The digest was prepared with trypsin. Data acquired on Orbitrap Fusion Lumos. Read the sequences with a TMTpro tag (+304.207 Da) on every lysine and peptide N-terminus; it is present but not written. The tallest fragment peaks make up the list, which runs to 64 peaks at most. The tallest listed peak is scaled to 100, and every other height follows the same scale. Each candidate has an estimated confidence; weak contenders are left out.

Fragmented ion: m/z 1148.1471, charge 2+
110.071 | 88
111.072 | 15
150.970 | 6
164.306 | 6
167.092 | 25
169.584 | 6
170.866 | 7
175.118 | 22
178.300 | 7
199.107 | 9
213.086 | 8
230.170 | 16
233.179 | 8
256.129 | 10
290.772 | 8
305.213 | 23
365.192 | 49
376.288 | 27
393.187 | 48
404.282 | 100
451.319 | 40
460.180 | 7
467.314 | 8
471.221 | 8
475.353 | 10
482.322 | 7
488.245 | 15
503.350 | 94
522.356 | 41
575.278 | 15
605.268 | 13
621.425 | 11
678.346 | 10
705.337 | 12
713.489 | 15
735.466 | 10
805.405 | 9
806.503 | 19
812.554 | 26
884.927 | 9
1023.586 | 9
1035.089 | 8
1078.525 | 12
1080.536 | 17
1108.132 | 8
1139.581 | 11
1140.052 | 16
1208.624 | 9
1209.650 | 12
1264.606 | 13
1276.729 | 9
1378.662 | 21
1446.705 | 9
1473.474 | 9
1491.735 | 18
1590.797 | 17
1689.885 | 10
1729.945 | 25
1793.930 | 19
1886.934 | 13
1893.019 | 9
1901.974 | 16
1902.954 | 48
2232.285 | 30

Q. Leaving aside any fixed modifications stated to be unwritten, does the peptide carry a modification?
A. Yes, it is modified: oxidation on M7.

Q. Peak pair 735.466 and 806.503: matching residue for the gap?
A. Spacing 71.037 -> alanine (A), residue mass 71.037.

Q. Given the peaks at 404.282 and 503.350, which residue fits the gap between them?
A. gap=99.068; residue=valine (V); residue mass=99.068

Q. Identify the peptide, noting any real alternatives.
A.
- VVPLVQM(+15.99)GETDANVAK (99%)

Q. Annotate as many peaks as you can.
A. y1 at 451.32, y2 at 522.36, y3 at 621.43, y4 at 735.47, y5 at 806.50, y10++ at 678.35, b1 at 404.28, b2 at 503.35, b4 at 713.49, b5 at 812.55, a1 at 376.29, a2 at 475.35, whole tag at 305.21

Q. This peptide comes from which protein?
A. Corrinoid adenosyltransferase MMAB (Mmab, Q9D273), residues 190 to 205.

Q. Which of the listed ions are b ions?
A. b1, b2, b4 and b5.

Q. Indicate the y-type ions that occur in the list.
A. y1, y2, y3, y4, y5 and y10.

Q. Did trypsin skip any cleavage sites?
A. Missed sites: 0.